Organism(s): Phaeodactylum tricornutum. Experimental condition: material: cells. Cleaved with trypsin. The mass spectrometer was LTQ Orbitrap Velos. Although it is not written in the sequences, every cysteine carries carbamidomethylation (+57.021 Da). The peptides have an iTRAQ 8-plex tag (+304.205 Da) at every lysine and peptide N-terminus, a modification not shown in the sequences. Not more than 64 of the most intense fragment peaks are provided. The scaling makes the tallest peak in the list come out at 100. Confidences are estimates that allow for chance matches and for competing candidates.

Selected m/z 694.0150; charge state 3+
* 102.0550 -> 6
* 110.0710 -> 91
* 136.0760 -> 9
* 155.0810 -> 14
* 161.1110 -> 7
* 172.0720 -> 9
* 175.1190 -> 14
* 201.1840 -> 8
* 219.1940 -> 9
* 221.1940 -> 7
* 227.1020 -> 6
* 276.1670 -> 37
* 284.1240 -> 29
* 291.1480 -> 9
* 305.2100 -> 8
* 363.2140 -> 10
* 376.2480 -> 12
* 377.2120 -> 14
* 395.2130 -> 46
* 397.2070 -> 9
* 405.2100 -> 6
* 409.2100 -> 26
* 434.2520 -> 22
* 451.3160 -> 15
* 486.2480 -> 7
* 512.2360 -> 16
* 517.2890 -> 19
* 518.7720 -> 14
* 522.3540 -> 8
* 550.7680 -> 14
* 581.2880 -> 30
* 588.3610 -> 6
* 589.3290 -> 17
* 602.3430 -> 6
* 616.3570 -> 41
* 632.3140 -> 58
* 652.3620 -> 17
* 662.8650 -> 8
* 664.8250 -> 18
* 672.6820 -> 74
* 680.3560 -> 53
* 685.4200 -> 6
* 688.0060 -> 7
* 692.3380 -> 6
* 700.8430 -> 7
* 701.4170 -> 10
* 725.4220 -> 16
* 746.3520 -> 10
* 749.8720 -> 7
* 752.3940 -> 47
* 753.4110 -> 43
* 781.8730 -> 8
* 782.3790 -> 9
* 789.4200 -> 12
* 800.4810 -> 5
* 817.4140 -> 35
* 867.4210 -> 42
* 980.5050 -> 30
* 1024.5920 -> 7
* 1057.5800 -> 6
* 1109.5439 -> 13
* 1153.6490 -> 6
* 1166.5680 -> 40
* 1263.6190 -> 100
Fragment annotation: 175.1190: y1 +R | 276.1670: y2 +T | 405.2100: y3 +E | 589.3290: y5 +AL | 752.3940: y6 +Y | 867.4210: y7 +D | 980.5050: y8 +L | 1109.5439: y9 +E | 1166.5680: y10 +G | 1263.6190: y11 +P | 632.3140: y11(2+) | 700.8430: y12(2+) +H | 434.2520: b1 +E | 581.2880: b2 +M[Oxidation] | 680.3560: b3 +V | 817.4140: b4 +H | 409.2100: b4(2+) | 486.2480: b6(2+) +PG | 550.7680: b7(2+) +E | 664.8250: b9(2+) +LD | 746.3520: b10(2+) +Y | 781.8730: b11(2+) +A | 692.3380: y12-NH3(2+) | 517.2890: b2-CH4SO | 616.3570: b3-CH4SO | 652.3620: a3 | 789.4200: a4 | 672.6820: precursor-CH4SO(3+) | 688.0060: precursor-H2O(3+) | 155.0810: internal PG | 284.1240: internal PGE | 397.2070: internal PGEL | 512.2360: internal PGELD | 102.0550: immonium E | 110.0710: immonium H | 136.0760: immonium Y | 305.2100: tag ion | 782.3790: b11(2+) isotope
Candidate: EM[Oxidation]VHPGELDYALETR
Confidence: 99%
Molecular formula: C83[13C]7H142N23[15N]O30S | Mass error: -0.9 ppm | Bond coverage: 14 of 14 | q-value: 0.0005 | Protein: Hydroxymethylglutaryl-coenzyme A synthase C-terminal domain-containing protein (PTTT1_LOCUS49128, A0A8J9SWD6)